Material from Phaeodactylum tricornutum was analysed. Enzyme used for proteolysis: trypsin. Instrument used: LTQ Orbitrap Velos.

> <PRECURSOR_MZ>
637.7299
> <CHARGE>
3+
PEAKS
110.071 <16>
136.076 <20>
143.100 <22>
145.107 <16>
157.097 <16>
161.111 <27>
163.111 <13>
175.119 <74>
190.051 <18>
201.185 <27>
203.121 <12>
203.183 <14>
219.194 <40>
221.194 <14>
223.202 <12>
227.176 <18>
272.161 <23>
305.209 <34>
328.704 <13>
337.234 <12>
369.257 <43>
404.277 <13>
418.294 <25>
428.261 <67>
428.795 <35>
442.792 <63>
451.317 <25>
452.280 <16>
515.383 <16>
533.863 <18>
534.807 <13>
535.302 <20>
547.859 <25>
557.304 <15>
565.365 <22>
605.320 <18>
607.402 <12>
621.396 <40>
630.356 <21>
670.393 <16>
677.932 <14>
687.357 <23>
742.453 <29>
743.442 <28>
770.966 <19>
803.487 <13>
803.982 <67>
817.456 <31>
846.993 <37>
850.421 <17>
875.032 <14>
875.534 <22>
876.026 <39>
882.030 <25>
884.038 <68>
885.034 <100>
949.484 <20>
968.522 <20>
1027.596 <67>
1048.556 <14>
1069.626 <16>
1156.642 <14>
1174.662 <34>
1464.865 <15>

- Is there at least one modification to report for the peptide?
  Yes; an iTRAQ 8-plex tag on the N-terminus and an iTRAQ 8-plex tag on K1.

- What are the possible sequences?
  {"[+304.2054]-K[+304.2054]FPLFLEGPVR": "confident"}

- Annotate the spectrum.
  175.119 y1 | 428.261 y4 | 557.304 y5 | 670.393 y6 | 817.456 y7 | 1027.596 y9 | 1174.662 y10 | 369.257 b1^2 | 442.792 b2^2 | 547.859 b4^2 | 621.396 b5^2 | 677.932 b6^2 | 742.453 b7^2 | 770.966 b8^2 | 1156.642 y10-18